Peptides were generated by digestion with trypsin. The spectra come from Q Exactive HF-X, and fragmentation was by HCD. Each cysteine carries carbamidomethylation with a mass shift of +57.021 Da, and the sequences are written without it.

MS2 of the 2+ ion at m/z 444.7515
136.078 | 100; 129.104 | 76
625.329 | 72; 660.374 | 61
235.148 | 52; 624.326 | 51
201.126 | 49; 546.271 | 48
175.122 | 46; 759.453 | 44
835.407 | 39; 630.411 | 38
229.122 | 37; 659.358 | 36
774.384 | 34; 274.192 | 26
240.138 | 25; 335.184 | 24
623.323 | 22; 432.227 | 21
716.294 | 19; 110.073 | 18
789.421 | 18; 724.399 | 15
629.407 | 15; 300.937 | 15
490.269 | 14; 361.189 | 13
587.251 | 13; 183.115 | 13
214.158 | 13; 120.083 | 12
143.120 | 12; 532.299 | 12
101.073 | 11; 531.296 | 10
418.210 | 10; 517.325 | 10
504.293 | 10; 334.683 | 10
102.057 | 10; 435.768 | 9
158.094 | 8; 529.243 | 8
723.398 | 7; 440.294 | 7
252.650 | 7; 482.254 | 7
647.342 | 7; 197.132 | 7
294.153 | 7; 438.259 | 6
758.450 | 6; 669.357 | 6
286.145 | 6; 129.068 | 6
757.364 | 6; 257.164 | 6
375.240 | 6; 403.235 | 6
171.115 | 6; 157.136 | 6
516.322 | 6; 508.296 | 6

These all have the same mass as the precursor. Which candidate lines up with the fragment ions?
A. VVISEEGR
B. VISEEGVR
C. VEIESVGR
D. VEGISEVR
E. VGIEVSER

Option D, VEGISEVR.

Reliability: high, 99%
Fragment ions:
* 102.057 = Imm-E
* 158.094 = y1-NH3
* 175.122 = y1
* 201.126 = a2
* 229.122 = b2
* 257.164 = y2-NH3
* 274.192 = y2
* 286.145 = b3
* 403.235 = y3
* 490.269 = y4
* 660.374 = y6
* 789.421 = y7